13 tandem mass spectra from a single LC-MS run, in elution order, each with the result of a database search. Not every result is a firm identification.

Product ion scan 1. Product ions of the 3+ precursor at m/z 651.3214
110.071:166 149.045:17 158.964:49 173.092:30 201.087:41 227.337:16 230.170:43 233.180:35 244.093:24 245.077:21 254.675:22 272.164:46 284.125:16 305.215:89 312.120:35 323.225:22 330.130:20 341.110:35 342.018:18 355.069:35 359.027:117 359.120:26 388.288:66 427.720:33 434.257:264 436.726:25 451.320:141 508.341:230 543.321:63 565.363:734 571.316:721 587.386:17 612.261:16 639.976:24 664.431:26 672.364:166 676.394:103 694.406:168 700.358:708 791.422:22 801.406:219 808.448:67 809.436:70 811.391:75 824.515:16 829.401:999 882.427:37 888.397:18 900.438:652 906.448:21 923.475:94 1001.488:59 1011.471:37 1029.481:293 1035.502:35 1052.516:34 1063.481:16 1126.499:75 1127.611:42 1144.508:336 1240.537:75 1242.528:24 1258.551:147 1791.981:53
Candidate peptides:
1) (tmtpro)-EHEEAEN(deam)NEGGK(tmtpro), probable, 95%
What each peak is: {"immonium H": 110.071, "int EA-CO": 173.092, "int EA": 201.087, "int NE": 244.093, "int EN(deam)": 245.077, "y2++": 254.675, "whole tag": 305.215, "int EEA-H2O": 312.120, "int EEA": 330.130, "int EN(deam)N-H2O": 341.110, "int EN(deam)N": 359.120, "b1+": 434.257, "y1+": 451.320, "y2+": 508.341, "a2+": 543.321, "y3+": 565.363, "b2+": 571.316, "a3+": 672.364, "y4-H2O+": 676.394, "y4+": 694.406, "b3+": 700.358, "y5-NH3+": 791.422, "a4+": 801.406, "y5+": 808.448, "b4-H2O+": 811.391, "b4+": 829.401, "b5-H2O+": 882.427, "b5+": 900.438, "y6-NH3+": 906.448, "y6+": 923.475, "a6+": 1001.488, "b6-H2O+": 1011.471, "b6+": 1029.481, "y7+": 1052.516, "b7-H2O+": 1126.499, "b7+": 1144.508, "b8-H2O+": 1240.537, "b8+": 1258.551}

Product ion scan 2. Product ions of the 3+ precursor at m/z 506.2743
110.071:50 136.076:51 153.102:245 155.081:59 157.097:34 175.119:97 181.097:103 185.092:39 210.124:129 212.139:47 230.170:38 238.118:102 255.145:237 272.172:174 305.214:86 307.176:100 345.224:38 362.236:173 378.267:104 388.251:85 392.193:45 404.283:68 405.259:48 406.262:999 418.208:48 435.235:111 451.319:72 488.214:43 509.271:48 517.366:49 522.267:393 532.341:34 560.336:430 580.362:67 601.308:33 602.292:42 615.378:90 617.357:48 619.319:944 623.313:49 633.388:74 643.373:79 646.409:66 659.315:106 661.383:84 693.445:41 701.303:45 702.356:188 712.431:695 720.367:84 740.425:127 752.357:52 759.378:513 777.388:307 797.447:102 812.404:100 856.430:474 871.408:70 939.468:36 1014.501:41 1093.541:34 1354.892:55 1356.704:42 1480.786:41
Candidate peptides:
1) (tmtpro)-TPGTPGT(-h2o)PSYPR, likely, 65%
2) something else, unlikely, 35%
What each peak is: {"immonium Y": 136.076, "int T(-h2o)P-CO": 153.102, "int PG": 155.081, "int PS-CO": 157.097, "y1+": 175.119, "int T(-h2o)P": 181.097, "int PS": 185.092, "int PGT(-h2o)": 238.118, "y2-NH3+": 255.145, "y2+": 272.172, "whole tag": 305.214, "a1+": 378.267, "b1+": 406.262, "y3-NH3+": 418.208, "y3+": 435.235, "y4+": 522.267, "a3+": 532.341, "b3+": 560.336, "y5-H2O+": 601.308, "y5-NH3+": 602.292, "y5+": 619.319, "a4+": 633.388, "b4-H2O+": 643.373, "b4+": 661.383, "y6+": 702.356, "b5-H2O+": 740.425, "y7+": 759.378, "b6-H2O+": 797.447, "y8+": 856.430, "y9-H2O+": 939.468, "y10+": 1014.501, "y11-H2O+": 1093.541}

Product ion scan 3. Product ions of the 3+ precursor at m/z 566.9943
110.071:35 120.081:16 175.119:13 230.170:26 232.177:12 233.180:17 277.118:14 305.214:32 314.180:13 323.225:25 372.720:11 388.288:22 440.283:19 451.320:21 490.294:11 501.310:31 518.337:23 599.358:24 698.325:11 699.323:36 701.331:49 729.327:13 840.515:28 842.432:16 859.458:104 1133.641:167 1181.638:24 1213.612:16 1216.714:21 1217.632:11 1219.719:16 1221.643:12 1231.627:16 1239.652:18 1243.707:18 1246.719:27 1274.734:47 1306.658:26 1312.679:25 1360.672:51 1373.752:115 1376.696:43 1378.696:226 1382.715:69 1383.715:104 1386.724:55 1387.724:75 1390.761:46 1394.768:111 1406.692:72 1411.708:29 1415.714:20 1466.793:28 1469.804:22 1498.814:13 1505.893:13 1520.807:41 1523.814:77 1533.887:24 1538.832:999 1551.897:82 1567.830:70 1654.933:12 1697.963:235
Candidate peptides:
1) (tmtpro)-GRPEDK(tmtpro)LEF, likely, 65%
2) something else, unlikely, 35%
What each peak is: {"immonium F": 120.081, "y2-H2O+": 277.118, "whole tag": 305.214, "b4++": 372.720, "b2-NH3+": 501.310, "b2+": 518.337, "y4+": 840.515, "b5-NH3+": 842.432, "b5+": 859.458, "y7+": 1181.638, "b6-NH3+": 1274.734, "a8+": 1505.893, "b8+": 1533.887}

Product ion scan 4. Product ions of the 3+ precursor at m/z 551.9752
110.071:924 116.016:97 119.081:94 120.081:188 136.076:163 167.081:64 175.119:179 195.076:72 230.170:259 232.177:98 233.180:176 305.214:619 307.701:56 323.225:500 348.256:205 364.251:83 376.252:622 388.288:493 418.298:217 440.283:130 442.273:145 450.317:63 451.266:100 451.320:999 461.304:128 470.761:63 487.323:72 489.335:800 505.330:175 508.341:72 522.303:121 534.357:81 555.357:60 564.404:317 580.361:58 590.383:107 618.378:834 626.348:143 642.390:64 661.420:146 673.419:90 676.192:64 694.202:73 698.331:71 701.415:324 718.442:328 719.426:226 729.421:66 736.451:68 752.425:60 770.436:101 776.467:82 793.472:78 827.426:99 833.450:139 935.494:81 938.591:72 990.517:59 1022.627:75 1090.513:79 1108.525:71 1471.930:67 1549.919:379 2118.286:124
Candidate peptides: unidentified

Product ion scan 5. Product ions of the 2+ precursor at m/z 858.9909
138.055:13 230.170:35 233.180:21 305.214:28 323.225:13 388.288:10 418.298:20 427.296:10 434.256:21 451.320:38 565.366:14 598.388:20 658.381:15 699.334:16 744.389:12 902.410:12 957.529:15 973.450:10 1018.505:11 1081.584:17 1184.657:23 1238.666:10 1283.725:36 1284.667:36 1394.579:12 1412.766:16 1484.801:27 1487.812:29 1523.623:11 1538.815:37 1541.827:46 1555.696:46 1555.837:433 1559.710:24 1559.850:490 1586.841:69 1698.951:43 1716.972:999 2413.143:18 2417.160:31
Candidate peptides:
1) (tmtpro)-EVNLAVENAK(tmtpro) and a sodium ion in place of a proton (+21.982 Da), position not fixed by the fragments, possible, 40%
2) something else, possible, 60%
What each peak is: {"whole tag": 305.214, "b1+": 434.256, "y1+": 451.320, "y6+": 957.529, "b7+": 1081.584, "y8+": 1184.657, "y9+": 1283.725, "precursor+": 1716.972}

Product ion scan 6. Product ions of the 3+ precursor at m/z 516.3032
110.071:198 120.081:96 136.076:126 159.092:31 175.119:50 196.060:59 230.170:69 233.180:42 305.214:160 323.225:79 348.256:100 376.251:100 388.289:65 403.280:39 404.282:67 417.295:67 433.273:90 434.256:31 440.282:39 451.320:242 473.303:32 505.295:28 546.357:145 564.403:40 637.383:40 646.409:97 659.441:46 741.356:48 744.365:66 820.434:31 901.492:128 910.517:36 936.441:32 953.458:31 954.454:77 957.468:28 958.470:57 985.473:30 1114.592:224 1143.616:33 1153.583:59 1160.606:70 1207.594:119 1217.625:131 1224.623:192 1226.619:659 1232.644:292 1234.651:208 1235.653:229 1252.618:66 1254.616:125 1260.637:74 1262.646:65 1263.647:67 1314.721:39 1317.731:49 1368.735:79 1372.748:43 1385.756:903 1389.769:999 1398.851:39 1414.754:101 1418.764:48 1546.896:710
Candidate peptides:
1) (tmtpro)-VLELEGEK(tmtpro), carrying a sodium ion in place of a proton (+21.982 Da) at an undetermined site, unlikely, 25%
2) something else, likely, 75%
What each peak is: {"whole tag": 305.214, "b1+": 404.282, "y1+": 451.320, "y3+": 637.383, "b3+": 646.409, "y5+": 901.492, "b5+": 910.517, "y7+": 1143.616, "precursor+": 1546.896}

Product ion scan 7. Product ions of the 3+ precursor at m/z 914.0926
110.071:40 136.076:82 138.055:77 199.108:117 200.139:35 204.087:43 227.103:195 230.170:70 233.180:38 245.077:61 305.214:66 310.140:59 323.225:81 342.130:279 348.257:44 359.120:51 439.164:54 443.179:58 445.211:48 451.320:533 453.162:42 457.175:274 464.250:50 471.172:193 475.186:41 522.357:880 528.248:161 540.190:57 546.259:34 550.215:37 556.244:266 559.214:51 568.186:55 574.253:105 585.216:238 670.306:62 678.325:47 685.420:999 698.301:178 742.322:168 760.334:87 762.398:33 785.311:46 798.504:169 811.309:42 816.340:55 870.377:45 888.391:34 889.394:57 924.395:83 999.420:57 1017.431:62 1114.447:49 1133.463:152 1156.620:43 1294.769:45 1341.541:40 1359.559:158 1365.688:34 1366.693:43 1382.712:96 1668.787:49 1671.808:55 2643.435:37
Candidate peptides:
1) EPTM(ox)VWQEDPEPEDENLYAK(tmtpro), confident, 99%
What each peak is: {"immonium Y": 136.076, "a2+": 199.108, "b2+": 227.103, "int ED": 245.077, "whole tag": 305.214, "b3-H2O+": 310.140, "int EDP": 342.130, "int DEN": 359.120, "int PTM(ox)V": 445.211, "y1+": 451.320, "b4-H2O+": 457.175, "int EDPE": 471.172, "b4+": 475.186, "y2+": 522.357, "a5+": 546.259, "b5-H2O+": 556.244, "int WQED": 559.214, "b5+": 574.253, "int PEDEN": 585.216, "y3+": 685.420, "int PEDENL": 698.301, "b6-H2O+": 742.322, "b6+": 760.334, "y4+": 798.504, "b7-H2O+": 870.377, "b7+": 888.391, "b8-H2O+": 999.420, "b8+": 1017.431, "b9-H2O+": 1114.447, "y7+": 1156.620, "b11-NH3+": 1341.541, "y9-NH3+": 1365.688, "y9-NH3+ M+1": 1366.693, "y9+": 1382.712}

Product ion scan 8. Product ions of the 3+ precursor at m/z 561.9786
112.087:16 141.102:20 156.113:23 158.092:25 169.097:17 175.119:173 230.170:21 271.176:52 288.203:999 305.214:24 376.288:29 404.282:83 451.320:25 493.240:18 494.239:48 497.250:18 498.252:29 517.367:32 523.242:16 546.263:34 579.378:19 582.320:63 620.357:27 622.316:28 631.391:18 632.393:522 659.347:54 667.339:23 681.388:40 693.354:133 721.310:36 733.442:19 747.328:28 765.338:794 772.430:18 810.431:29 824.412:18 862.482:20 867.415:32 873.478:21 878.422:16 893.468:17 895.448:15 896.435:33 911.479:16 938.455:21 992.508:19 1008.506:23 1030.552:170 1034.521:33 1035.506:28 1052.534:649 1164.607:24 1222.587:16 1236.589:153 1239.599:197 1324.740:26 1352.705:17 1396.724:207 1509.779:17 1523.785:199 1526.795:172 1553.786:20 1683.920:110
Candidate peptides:
1) (tmtpro)-GYGVETLLEQNR as its M+1 isotope, probable, 85%
2) something else, unlikely, 15%
What each peak is: {"immonium R-NH3": 112.087, "y1-NH3+": 158.092, "y1+": 175.119, "whole tag": 305.214, "y4+": 546.263, "b3+": 582.320, "y5+": 659.347, "b4+": 681.388, "y6+": 772.430, "b5+": 810.431, "y7+": 873.478, "b6-H2O+": 893.468, "b6+": 911.479}

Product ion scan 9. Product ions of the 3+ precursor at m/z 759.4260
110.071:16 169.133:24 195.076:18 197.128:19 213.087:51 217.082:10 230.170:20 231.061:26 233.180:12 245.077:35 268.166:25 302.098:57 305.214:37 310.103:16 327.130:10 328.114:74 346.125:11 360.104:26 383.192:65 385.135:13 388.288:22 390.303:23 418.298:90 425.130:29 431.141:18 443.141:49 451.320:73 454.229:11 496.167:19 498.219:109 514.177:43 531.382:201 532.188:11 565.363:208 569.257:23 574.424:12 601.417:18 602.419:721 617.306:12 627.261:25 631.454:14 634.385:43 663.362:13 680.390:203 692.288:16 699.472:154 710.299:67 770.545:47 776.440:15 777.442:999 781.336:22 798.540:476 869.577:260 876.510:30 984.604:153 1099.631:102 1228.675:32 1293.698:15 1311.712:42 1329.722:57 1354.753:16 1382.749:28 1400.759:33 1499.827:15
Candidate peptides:
1) (tmtpro)-LIAPVADDETAVPN(deam)NK(tmtpro), confident, 99%
What each peak is: {"int PV-CO": 169.133, "int PV": 197.128, "int PN(deam)": 213.087, "int DE-CO": 217.082, "int DD": 231.061, "int DE": 245.077, "int APV": 268.166, "int ADD": 302.098, "whole tag": 305.214, "int PN(deam)N": 327.130, "int DET-H2O": 328.114, "int DET": 346.125, "int DDE": 360.104, "int PVAD": 383.192, "a1+": 390.303, "b1+": 418.298, "int ADDE": 431.141, "y1+": 451.320, "int PVADD": 498.219, "b2+": 531.382, "y2+": 565.363, "a3+": 574.424, "b3+": 602.419, "int PVADDE": 627.261, "y3-NH3+": 663.362, "y3+": 680.390, "b4+": 699.472, "a5+": 770.545, "y4+": 777.442, "b5+": 798.540, "b6+": 869.577, "y5+": 876.510, "b7+": 984.604, "b8+": 1099.631, "b9+": 1228.675, "b10-H2O+": 1311.712, "b10+": 1329.722, "b11-H2O+": 1382.749, "b11+": 1400.759, "b12+": 1499.827}

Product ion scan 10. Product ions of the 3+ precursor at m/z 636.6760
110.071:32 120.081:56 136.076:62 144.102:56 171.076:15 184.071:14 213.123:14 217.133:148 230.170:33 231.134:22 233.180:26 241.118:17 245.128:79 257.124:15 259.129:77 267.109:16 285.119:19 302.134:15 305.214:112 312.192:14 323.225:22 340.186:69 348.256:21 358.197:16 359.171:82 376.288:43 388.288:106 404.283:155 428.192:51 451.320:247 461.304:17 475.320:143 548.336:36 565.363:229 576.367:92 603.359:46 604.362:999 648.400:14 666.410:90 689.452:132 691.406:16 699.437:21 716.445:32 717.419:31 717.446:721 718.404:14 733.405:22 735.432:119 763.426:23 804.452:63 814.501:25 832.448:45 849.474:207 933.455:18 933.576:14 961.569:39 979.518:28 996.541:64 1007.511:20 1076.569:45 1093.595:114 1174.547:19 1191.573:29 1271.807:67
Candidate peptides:
1) (tmtpro)-VAEIPFNS(ph)TNK(tmtpro), probable, 95%
What each peak is: {"immonium F": 120.081, "int PF-CO": 217.133, "int PF": 245.128, "whole tag": 305.214, "int EIP": 340.186, "int PFN": 359.171, "a1+": 376.288, "b1+": 404.283, "y1+": 451.320, "b2+": 475.320, "y2-NH3+": 548.336, "y2+": 565.363, "a3+": 576.367, "b3+": 604.362, "y3-H2O+": 648.400, "y3+": 666.410, "a4+": 689.452, "b4-H2O+": 699.437, "b4+": 717.446, "y4-H3PO4+": 735.432, "b5+": 814.501, "y5-H3PO4+": 849.474, "a6+": 933.576, "b6+": 961.569, "y6-H3PO4+": 996.541, "y7-H3PO4+": 1093.595, "y7-NH3+": 1174.547, "y7+": 1191.573}

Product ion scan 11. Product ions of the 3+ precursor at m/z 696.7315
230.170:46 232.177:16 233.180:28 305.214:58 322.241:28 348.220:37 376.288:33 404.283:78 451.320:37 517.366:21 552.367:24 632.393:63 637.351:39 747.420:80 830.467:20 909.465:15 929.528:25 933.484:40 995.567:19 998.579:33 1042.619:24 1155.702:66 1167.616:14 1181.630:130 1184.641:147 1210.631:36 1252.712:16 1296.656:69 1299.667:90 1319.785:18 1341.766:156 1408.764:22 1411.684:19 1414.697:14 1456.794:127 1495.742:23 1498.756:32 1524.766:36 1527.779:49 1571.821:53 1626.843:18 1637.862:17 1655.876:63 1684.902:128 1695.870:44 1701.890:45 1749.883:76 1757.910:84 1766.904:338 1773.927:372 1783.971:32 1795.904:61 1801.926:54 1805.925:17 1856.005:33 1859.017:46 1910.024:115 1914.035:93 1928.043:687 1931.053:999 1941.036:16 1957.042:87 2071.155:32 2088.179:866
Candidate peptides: not identified

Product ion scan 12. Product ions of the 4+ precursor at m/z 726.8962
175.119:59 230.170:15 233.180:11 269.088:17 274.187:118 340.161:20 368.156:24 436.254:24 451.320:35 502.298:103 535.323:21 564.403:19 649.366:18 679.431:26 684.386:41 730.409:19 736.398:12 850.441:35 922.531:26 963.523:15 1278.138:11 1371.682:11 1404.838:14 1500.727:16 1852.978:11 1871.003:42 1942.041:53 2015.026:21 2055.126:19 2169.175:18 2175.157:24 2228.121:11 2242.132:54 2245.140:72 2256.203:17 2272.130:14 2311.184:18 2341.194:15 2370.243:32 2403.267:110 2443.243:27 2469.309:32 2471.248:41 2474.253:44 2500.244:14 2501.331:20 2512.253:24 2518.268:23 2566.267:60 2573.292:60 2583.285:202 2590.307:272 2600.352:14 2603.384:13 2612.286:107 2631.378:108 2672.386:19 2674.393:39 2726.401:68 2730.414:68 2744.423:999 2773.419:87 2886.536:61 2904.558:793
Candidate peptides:
1) (tmtpro)-MVNSNLASVEELK(tmtpro)EIDVEVR with a sodium ion in place of a proton (+21.982 Da) (unlocalised), probable, 90%
What each peak is: {"y1+": 175.119, "y2+": 274.187, "b1+": 436.254, "y4+": 502.298, "b2+": 535.323, "b3+": 649.366, "y6+": 730.409, "b4+": 736.398, "b5+": 850.441, "b6+": 963.523, "b10+": 1371.682, "y9+": 1404.838, "b11+": 1500.727, "y13-H2O+": 1852.978, "y13+": 1871.003, "y14+": 1942.041, "y15+": 2055.126, "y16+": 2169.175, "b14+": 2175.157, "y17+": 2256.203, "y18+": 2370.243, "b16+": 2403.267, "y19+": 2469.309, "a18+": 2603.384, "b18+": 2631.378, "precursor+": 2904.558}

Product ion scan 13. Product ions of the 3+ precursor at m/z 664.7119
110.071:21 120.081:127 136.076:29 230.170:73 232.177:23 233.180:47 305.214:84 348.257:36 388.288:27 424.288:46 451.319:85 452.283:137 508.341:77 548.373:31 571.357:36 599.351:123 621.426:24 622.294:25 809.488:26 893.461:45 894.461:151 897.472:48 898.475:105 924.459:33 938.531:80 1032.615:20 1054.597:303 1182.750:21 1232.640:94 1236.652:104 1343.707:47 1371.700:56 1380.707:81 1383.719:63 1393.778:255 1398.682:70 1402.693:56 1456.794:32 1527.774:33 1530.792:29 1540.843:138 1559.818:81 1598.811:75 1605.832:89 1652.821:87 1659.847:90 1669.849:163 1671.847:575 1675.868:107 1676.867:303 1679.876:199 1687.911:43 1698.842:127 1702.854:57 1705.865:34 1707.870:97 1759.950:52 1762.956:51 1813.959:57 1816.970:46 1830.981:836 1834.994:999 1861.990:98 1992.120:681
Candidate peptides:
1) (tmtpro)-FFPLEPWQIGK(tmtpro) + a sodium ion in place of a proton (+21.982 Da) (site open), possible, 40%
2) something else, possible, 60%
What each peak is: {"immonium F": 120.081, "whole tag": 305.214, "a1+": 424.288, "y1+": 451.319, "b1+": 452.283, "y2+": 508.341, "a2+": 571.357, "b2+": 599.351, "y3+": 621.426, "b4+": 809.488, "y6+": 1032.615, "a8+": 1343.707, "b8+": 1371.700, "y9+": 1393.778, "y10+": 1540.843, "precursor+": 1992.120}

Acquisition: The sample comes from Rattus norvegicus. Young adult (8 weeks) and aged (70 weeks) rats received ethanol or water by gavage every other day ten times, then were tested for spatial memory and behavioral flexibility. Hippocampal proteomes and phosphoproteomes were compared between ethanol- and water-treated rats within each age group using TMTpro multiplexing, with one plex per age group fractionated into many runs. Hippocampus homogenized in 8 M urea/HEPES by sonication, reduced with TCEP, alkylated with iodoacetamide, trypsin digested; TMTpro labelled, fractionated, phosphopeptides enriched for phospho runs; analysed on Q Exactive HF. Digested with trypsin. The experiment used Q Exactive HF as its mass spectrometer.